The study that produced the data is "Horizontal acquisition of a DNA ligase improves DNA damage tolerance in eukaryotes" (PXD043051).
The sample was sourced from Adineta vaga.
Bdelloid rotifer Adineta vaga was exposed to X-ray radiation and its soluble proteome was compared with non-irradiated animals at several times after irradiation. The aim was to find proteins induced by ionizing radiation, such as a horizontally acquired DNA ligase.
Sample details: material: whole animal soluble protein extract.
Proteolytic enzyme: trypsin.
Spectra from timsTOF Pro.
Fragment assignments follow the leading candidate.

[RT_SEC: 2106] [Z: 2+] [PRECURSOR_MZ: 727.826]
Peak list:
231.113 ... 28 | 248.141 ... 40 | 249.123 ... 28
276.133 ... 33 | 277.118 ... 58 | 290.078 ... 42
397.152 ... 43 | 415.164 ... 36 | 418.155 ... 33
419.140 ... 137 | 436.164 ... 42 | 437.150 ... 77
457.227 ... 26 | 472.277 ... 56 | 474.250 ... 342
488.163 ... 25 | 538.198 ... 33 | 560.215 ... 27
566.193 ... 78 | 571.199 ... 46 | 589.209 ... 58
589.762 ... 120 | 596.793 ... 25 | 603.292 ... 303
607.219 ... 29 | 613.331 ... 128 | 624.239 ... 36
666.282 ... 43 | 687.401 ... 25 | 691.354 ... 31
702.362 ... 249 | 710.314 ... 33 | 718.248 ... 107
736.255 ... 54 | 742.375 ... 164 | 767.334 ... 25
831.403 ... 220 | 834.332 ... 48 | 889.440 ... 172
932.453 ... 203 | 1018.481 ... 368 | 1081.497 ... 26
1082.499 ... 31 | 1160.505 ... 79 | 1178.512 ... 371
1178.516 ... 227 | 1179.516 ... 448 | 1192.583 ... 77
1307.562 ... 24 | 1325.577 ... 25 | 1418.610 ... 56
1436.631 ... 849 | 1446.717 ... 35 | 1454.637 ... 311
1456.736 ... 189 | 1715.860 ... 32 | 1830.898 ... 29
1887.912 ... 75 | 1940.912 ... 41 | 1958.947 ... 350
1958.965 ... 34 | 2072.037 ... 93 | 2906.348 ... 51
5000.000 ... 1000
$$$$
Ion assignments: 613.33 y6, 742.38 y7, 889.44 y8, 1018.48 y9, 1178.52 y10, 589.76 y10++, 1307.56 y11, 277.12 b2, 437.15 b3, 566.19 b4, 1160.51 y10-H2O, 419.14 b3-H2O, 249.12 a2, 538.20 a4, 1454.64 precursor
Candidate: FEC[+57.0215]EFEGNPTPK
P(correct): 90%
PTMs: carbamidomethylation on C3 | Formula: C64H91N15O22S | Backbone bonds with an ion: 6 of 11 | Neutral mass: 1453.637 Da | Residues the ladder does not order: G7-K12